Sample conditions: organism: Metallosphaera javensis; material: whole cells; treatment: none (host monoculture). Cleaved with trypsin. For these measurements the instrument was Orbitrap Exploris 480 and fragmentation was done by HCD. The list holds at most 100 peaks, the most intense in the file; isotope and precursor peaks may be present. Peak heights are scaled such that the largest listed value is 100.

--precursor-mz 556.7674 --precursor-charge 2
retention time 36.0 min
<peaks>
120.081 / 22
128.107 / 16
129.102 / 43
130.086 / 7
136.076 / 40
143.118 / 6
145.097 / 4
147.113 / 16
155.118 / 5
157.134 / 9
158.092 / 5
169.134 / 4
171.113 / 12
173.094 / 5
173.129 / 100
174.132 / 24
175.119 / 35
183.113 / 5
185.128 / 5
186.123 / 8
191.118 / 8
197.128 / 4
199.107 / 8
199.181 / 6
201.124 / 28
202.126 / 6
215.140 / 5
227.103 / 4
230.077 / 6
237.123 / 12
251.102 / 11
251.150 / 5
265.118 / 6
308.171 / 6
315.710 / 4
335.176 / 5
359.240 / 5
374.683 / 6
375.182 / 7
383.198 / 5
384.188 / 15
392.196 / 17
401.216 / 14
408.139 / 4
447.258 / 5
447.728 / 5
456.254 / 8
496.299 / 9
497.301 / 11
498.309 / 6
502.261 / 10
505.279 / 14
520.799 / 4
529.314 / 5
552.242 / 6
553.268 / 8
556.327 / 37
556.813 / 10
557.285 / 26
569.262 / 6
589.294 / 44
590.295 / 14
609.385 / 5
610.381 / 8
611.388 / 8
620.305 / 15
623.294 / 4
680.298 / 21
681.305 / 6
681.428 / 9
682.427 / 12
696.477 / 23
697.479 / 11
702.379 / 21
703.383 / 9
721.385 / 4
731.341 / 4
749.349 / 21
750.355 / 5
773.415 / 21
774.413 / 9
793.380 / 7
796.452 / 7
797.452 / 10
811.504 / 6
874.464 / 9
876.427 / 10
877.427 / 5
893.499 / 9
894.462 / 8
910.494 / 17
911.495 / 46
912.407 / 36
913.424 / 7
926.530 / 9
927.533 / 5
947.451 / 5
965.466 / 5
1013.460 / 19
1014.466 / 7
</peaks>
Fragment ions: 147.113 [y1], 335.176 [y3], 392.196 [y4], 505.279 [y5], 620.305 [y6], 749.349 [y7], 375.182 [y7²⁺], 912.407 [y8], 1013.460 [y9], 201.124 [b2], 129.102 [y1-H2O], 130.086 [y1-NH3], 731.341 [y7-H2O], 183.113 [b2-H2O], 173.129 [a2], 408.139 [int(YED)], 136.076 [imm. Y], 174.132 [a2+i], 202.126 [b2+i], 750.355 [y7+i], 1014.466 [y9+i]
Peptide candidates:
* VTYEDIGGMK: very high
Mods: none
Calculated mass: 1111.5220 Da
Precursor error: -1.5 ppm
Bond coverage: 8 of 9
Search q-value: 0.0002
Residues whose order the peaks leave open: G8-M9